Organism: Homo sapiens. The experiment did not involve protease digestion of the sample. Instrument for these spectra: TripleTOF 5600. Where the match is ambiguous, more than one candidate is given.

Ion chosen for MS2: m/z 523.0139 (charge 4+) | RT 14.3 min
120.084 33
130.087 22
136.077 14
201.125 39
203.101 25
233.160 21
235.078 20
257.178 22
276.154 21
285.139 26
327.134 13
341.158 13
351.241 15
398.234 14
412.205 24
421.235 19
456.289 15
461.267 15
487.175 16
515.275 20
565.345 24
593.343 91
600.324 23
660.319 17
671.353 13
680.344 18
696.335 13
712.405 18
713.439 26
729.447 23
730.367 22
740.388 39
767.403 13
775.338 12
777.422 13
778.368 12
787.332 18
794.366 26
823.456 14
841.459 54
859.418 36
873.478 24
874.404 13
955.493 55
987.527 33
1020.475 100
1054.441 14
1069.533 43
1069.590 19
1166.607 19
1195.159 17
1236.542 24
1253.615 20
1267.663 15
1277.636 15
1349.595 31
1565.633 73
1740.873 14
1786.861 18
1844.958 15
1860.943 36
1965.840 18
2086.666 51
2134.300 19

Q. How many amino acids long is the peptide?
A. The peptide has 17 residues.

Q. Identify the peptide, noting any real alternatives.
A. DLKVHFLTDPENEM[Oxidation]KEK
Probability correct: 99%
Could also be: none

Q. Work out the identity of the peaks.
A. 130.087 [y1-17], 201.125 [a2], 276.154 [y2], 456.289 [b4], 565.345 [a5], 593.343 [b5], 680.344 [y5], 696.335 [b12-18^2], 730.367 [y6-64], 740.388 [b6], 794.366 [y6], 859.418 [y7-64], 987.527 [y16^2], 1020.475 [y8], 1069.590 [b9], 1166.607 [b10], 1236.542 [y10], 1277.636 [b11-18], 1349.595 [y11], 1860.943 [y15]

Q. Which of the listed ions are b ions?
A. b4, b5, b6, b9 and b10.

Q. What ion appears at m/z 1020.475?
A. Ion: y8. m/z: 1020.475. Corresponds to the last 8 residues (PENEMKEK), charge 1+.

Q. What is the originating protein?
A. Tumor necrosis factor alpha-induced protein 3 (TNFAIP3, P21580), residues 285 to 301.

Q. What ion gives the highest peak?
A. m/z 1020.475: y8, the last 8 residues (PENEMKEK), charge 1+.